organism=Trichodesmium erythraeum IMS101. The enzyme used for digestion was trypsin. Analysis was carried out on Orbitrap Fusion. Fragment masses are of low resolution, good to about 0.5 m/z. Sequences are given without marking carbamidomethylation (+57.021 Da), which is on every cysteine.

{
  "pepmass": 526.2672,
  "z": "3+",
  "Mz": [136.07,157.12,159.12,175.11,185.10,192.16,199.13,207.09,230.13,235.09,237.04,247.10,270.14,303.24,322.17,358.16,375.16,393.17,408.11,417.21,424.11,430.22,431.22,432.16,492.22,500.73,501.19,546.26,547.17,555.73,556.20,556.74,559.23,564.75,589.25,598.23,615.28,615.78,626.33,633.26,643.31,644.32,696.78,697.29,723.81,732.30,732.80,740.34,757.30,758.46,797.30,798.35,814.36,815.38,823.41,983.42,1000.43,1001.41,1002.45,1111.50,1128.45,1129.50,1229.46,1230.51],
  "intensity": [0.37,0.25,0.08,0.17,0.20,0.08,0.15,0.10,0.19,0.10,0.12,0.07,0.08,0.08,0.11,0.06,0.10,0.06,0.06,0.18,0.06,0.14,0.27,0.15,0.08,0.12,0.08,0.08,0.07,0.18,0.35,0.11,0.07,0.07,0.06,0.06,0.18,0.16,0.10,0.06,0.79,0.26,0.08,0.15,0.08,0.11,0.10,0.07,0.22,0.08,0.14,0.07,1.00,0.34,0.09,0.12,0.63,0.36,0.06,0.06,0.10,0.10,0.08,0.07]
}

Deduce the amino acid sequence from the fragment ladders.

The precursor's neutral mass is 1575.780 Da, given m/z 526.2672 and charge 3+.

y ladder, starting at 19.018 for water plus a proton, read from the C-terminus:
y1 175.11: +156.09 = R
y2 303.24: +128.13 = K/Q
y3 417.21: +113.97 = N
y4 546.26: +129.05 = E
y5 643.31: +97.05 = P
y6 757.30: +113.99 = N
y7 814.36: +57.06 = G
y8 1000.43: +186.07 = W
y9 1128.45: +128.02 = K/Q
y10 1229.46: +101.01 = T
Remainder from the last y ion to MH+: 347.33 = residues left unassigned

Together the steps give (347.33 Da)T(K/Q)WGNPEN(K/Q)R, with each open stretch written as its mass.

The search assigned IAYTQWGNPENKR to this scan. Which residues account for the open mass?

Gap 347.33 -> IAY (347.185)
Its calculated mass is 1575.779 Da, and the precursor gives 1575.780.

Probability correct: 99%
Annotation: 136.07 is imm Y, 157.12 is a2, 159.12 is imm W, 175.11 is y1, 185.10 is b2, 303.24 is y2, 322.17 is y5^2, 417.21 is y3, 431.22 is b4-H2O, 500.73 is y8^2, 546.26 is y4, 555.73 is y9-H2O^2, 559.23 is b5-H2O, 564.75 is y9^2, 615.28 is y10^2, 626.33 is y5-NH3, 643.31 is y5, 644.32 is y5+i, 697.29 is y11^2, 732.30 is y12^2, 740.34 is y6-NH3, 757.30 is y6, 758.46 is y6+i, 797.30 is y7-NH3, 798.35 is y7-NH3+i, 814.36 is y7, 815.38 is y7+i, 983.42 is y8-NH3, 1000.43 is y8, 1001.41 is y8+i, 1111.50 is y9-NH3, 1128.45 is y9, 1229.46 is y10, 1230.51 is y10+i